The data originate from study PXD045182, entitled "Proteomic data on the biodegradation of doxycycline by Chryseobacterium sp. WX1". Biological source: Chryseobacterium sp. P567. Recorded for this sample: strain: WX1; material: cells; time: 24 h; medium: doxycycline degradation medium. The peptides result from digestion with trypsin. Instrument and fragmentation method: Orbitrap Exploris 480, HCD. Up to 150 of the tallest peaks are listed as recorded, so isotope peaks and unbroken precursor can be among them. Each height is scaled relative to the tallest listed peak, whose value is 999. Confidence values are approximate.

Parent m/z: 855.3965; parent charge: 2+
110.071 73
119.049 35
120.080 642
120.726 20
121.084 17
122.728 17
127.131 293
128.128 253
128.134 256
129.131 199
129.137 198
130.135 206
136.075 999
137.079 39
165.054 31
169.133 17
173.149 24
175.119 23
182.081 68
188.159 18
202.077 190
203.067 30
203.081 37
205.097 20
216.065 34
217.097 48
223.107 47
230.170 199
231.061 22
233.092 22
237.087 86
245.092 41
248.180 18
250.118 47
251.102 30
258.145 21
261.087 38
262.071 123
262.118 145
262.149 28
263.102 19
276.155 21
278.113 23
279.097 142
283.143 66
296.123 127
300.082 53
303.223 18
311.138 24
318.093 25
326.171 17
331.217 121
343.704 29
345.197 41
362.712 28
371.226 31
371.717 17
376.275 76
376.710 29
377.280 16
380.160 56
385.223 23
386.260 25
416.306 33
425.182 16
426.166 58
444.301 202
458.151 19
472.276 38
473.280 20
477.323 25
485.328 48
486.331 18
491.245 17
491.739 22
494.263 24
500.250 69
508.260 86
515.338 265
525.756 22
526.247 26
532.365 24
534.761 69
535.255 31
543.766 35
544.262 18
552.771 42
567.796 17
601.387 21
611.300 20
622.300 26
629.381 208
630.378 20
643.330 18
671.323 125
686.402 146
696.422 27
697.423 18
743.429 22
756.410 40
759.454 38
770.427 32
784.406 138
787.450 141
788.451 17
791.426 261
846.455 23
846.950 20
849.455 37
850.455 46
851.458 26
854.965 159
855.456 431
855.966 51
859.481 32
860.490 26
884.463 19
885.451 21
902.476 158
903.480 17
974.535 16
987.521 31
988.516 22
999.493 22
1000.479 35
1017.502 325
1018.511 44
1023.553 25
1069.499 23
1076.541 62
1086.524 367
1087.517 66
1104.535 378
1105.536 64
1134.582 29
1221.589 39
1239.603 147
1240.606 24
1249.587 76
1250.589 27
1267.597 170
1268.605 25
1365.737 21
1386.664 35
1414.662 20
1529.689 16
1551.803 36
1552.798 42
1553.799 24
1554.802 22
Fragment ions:
| m/z | ion |
|---|---|
| 182.081 | y1 +Y |
| 296.123 | y2 +N |
| 331.217 | b1 +[+229.1629]-T |
| 444.301 | b2 +I |
| 515.338 | b3 +A |
| 629.381 | b4 +N |
| 686.402 | b5 +G |
| 787.450 | b6 +T |
| 902.476 | b7 +D |
| 1017.502 | b8 +D |
| 1104.535 | b9 +S |
| 1267.597 | b10 +Y |
| 1414.662 | b11 +F |
| 278.113 | y2-H2O |
| 279.097 | y2-NH3 |
| 425.182 | y3-H2O |
| 426.166 | y3-NH3 |
| 770.427 | b6-NH3 |
| 884.463 | b7-H2O |
| 885.451 | b7-NH3 |
| 999.493 | b8-H2O |
| 1000.479 | b8-NH3 |
| 1086.524 | b9-H2O |
| 1249.587 | b10-H2O |
| 303.223 | a1 |
| 416.306 | a2 |
| 601.387 | a4 |
| 759.454 | a6 |
| 1076.541 | a9 |
| 1239.603 | a10 |
| 1386.664 | a11 |
| 203.067 | internal DS |
| 223.107 | internal SY-CO |
| 231.061 | internal DD |
| 233.092 | internal SY-H2O |
| 251.102 | internal SY |
| 262.118 | internal FN |
| 283.143 | internal YF-CO |
| 300.082 | internal DDS-H2O |
| 311.138 | internal YF |
| 318.093 | internal DDS |
| 120.080 | immonium F |
| 136.075 | immonium Y |
| 230.170 | whole tag |
| 127.131 | reporter |
| 128.128 | reporter |
| 128.134 | reporter |
| 129.131 | reporter |
| 129.137 | reporter |
| 130.135 | reporter |
| 121.084 | immonium F M+1 |
| 137.079 | immonium Y M+1 |
| 630.378 | b4 M+1 |
| 788.451 | b6 M+1 |
| 903.480 | b7 M+1 |
| 1018.511 | b8 M+1 |
| 1105.536 | b9 M+1 |
| 1240.606 | a10 M+1 |
| 1250.589 | b10-H2O M+1 |
| 1268.605 | b10 M+1 |
Sequences that fit: {"[+229.1629]-TIANGTDDSYFNY": 0.99}
Modified residues: a TMT 6/10/11-plex tag on the N-terminus
Molecular formula: C73[13C]4H109N16[15N]O27
Calculated mass: 1708.7783 Da
Share of listed intensity explained: 65%
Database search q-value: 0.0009
Observed mass: 1708.778 Da
Peptide ends: one end was not made by the enzyme